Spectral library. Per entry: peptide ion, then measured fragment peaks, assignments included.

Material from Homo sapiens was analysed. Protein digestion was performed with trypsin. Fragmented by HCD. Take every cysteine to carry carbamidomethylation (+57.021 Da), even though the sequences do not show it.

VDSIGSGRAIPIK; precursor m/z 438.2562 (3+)
102.055	8	?
110.071	11	?
120.081	12	?
129.102	57	y1-H2O
130.086	66	y1-NH3
136.075	34	?
143.118	9	?
147.113	100	y1
169.097	43	?
173.128	69	internal SI-CO
183.149	23	internal IP-CO
184.073	9	?
187.107	54	a2
193.097	50	?
201.123	14	internal SI
203.066	11	internal DS
211.144	13	internal IP
215.102	57	b2
217.136	8	?
221.091	8	?
260.196	9	y2
284.123	9	b3-H2O
298.139	7	?
302.133	9	b3
320.181	16	?
357.249	61	y3
357.717	7	?
364.195	10	?
420.243	10	?
449.776	51	y9++
450.285	13	?
477.754	8	?
492.254	6	?
506.322	20	y10++
512.813	8	?
526.814	25	?
542.304	21	?
549.834	73	y11++
569.359	19	?
583.352	9	?
590.329	19	?
592.322	8	?
598.345	19	y12-H2O++
607.349	72	y12++
608.340	7	?
632.364	9	?
654.325	21	?
714.427	15	?
724.444	10	?
742.419	40	?
744.352	10	?
752.438	14	?
770.446	7	?
829.453	14	?
839.440	6	?
841.517	7	y8
857.446	45	?
881.517	6	y9-NH3
898.544	72	y9
924.560	14	?
952.555	20	?
1039.591	13	?
1067.583	17	?
1068.572	7	?
Match probability: 99%

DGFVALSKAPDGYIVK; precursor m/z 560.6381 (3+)
103.054	2	?
110.071	2	?
120.081	100	imm(F)
127.050	2	?
129.102	27	y1-H2O
130.086	5	y1-NH3
132.102	4	?
136.075	3	imm(Y)
143.118	3	internal VA-CO
145.060	4	a2
147.113	10	y1
155.118	2	?
157.133	7	internal AL-CO
171.113	7	internal VA
173.055	5	b2
177.102	2	?
185.128	4	internal AL
198.124	2	internal SK-H2O
216.134	16	internal SK
219.149	6	internal FV-CO
223.107	6	?
228.134	2	?
246.181	8	y2
247.144	3	internal FV
251.102	4	?
269.160	3	internal SKA-H2O
274.118	2	?
275.101	4	?
284.197	2	internal VAL
287.171	3	internal SKA
292.129	4	a3
320.123	28	b3
359.265	3	y3
380.145	5	?
382.244	3	?
396.218	5	y7++
398.166	3	?
400.256	5	internal ALSK
419.191	3	b4
433.171	3	internal PDGY
453.282	3	?
471.291	5	?
490.225	2	b5
495.782	4	y9++
497.235	2	?
539.299	8	y10++
546.255	5	internal PDGYI
570.360	3	?
579.350	7	y5
595.842	9	y11++
617.291	2	?
628.329	6	?
631.361	22	y12++
645.325	3	internal PDGYIV
680.894	11	y13++
694.377	3	y6
791.428	29	y7
832.417	2	?
862.466	20	y8
903.458	3	?
990.562	4	y9
1002.527	2	?
1016.542	2	?
1077.590	6	y10
Match probability: 99%

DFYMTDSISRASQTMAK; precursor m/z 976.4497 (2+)
108.495	40	?
108.550	18	?
120.081	25	imm(F)
129.102	70	y1-H2O
130.087	34	y1-NH3
136.075	100	imm(Y)
138.055	18	?
141.102	20	?
147.113	72	y1
155.079	16	?
169.097	28	?
200.140	20	y2-H2O
201.124	16	y2-NH3
204.087	23	?
218.150	96	y2
226.118	21	?
227.077	18	?
227.098	17	?
235.108	45	a2
263.102	79	b2
287.099	79	?
341.218	30	?
349.191	39	y3
372.190	18	?
381.143	16	?
398.242	20	?
426.168	95	b3
450.237	25	y4
542.293	33	?
590.311	47	y11++
615.287	16	?
665.341	20	y6
698.344	26	y13++
736.366	17	y7
763.865	34	y14++
802.837	18	?
828.394	16	?
845.399	56	y15++
895.459	16	?
896.626	18	?
918.936	35	y16++
946.466	20	?
966.461	21	?
967.437	46	prec-H2O++
974.475	20	?
979.487	28	y9
1006.483	32	?
1119.566	22	?
1120.567	24	?
1178.557	19	?
1179.604	56	y11
1210.565	18	?
1222.600	17	?
1241.566	18	?
1294.626	41	y12
1374.575	25	b12
1377.681	35	y13-H2O
1395.663	53	y13
1502.636	21	b13
1526.710	28	y14
1551.749	37	?
1734.707	47	?
1735.740	22	?
1805.752	18	b16
Match probability: 99%

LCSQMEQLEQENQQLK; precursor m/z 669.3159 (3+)
101.071	47	imm(Q)
102.055	25	imm(E)
120.081	100	?
127.087	29	?
129.066	31	?
129.102	25	y1-H2O
130.086	15	y1-NH3
141.102	12	?
147.113	30	y1
155.081	27	?
169.097	13	?
171.076	24	?
226.118	22	?
240.097	17	?
242.114	11	?
258.107	14	?
260.196	11	y2
268.129	28	?
274.121	17	b2
325.150	11	?
355.069	14	?
357.067	15	?
359.028	45	?
361.026	54	?
375.150	9	?
388.217	48	?
389.147	10	internal QME
428.286	10	?
429.088	12	?
431.087	18	?
467.224	9	?
489.210	12	b4
513.745	36	?
527.785	11	?
587.604	25	?
620.244	16	b5
630.358	21	y5
634.634	10	?
657.327	18	?
661.367	14	?
712.350	12	?
721.355	79	?
749.290	10	b6
759.397	26	y6
790.905	11	?
817.386	10	?
826.427	10	?
838.885	12	?
853.387	10	?
854.930	24	?
866.907	11	y14++
870.432	20	y7-NH3
877.349	22	b7
880.896	15	?
887.456	32	y7
929.431	33	?
930.421	32	?
950.942	16	?
979.459	9	?
998.498	9	y8-H2O
999.473	11	y8-NH3
1016.498	27	y8
1054.563	11	?
1129.581	10	y9
Match probability: 99%